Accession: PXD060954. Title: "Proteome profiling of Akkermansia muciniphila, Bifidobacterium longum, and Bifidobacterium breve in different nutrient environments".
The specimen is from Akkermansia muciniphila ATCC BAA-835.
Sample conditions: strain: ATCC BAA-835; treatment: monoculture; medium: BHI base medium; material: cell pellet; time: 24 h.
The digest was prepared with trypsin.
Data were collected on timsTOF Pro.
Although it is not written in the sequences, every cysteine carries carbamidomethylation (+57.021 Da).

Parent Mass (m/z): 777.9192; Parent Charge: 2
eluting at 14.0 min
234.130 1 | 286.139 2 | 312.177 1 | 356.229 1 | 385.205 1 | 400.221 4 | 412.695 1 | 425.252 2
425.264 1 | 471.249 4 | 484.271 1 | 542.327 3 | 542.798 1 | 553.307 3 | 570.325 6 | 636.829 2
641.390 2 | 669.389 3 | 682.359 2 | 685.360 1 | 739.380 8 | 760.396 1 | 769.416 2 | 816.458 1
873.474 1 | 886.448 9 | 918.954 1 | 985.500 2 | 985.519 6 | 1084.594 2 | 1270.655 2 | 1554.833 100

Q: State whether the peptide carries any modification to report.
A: No modification to report.

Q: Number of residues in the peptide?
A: 14 residues long.

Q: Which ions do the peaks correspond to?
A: 286.139 internal VDA, 312.177 y2, 385.205 internal VDAV, 400.221 b4, 425.264 y3, 471.249 b5, 542.327 a6, 542.798 y9(2+), 553.307 b6-NH3, 570.325 b6, 669.389 b7, 682.359 y5, 685.360 y12(2+), 739.380 y6, 769.416 prec-NH3(2+), 816.458 b8, 873.474 b9, 886.448 y7, 985.500 b10-NH3, 985.519 y8, 1084.594 y9, 1270.655 y11, 1554.833 prec

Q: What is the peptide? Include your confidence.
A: GKVDAVVFGEQLHR
Est. probability: 0.99